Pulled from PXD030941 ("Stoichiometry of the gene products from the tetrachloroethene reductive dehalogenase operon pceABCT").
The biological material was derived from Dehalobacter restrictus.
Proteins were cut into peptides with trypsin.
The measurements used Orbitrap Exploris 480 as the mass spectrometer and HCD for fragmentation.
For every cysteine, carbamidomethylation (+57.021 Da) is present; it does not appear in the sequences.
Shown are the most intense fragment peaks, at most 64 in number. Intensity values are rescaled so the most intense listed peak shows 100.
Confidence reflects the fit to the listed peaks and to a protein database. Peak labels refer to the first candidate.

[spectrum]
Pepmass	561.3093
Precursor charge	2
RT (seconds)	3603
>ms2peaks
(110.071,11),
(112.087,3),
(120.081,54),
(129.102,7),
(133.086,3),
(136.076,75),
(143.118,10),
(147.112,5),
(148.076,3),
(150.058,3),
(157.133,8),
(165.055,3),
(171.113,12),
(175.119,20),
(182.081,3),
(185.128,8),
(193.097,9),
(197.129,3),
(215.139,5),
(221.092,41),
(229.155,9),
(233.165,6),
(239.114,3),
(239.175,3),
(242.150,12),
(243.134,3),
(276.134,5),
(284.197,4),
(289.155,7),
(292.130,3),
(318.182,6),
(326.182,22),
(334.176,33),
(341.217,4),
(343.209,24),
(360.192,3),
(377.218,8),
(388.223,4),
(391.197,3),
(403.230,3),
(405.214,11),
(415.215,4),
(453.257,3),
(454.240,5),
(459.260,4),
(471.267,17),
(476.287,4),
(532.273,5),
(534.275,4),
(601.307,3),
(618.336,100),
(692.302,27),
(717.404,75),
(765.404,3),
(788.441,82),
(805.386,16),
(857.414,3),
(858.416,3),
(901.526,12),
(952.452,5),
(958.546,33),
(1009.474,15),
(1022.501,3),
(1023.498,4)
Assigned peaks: 112.087 is imm R-NH3; 120.081 is imm F; 136.076 is imm Y; 157.133 is LA-CO internal; 175.119 is y_1; 185.128 is LA internal; 193.097 is a_2; 221.092 is b_2; 242.150 is GLA internal; 276.134 is FQ internal; 284.197 is LAV internal; 326.182 is y_3-NH3; 334.176 is b_3; 341.217 is GLAV internal; 343.209 is y_3; 377.218 is a_4; 405.214 is b_4; 453.257 is y_4-H2O; 454.240 is y_4-NH3; 471.267 is y_4; 601.307 is y_5-NH3; 618.336 is y_5; 717.404 is y_6; 788.441 is y_7; 901.526 is y_8; 958.546 is y_9
Call: YGLAVFQPAR, very high
Elemental formula: C53H80N14O13
Theoretical neutral mass: 1120.6029 Da
Precursor error: +1.0 ppm
Protein: Methionyl-tRNA formyltransferase (fmt, A0A857DIV6)
Position in protein: 55-64
Protein's organism: Dehalobacter restrictus
Residues whose order the peaks leave open: P8-A9
Likely also present: LGFLCEVER (2+, m/z 561.78): 171.113 is b_2; 318.182 is b_3; 403.230 is y_3; 532.273 is y_4; 692.302 is y_5; 805.386 is y_6; 952.452 is y_7; 1009.474 is y_8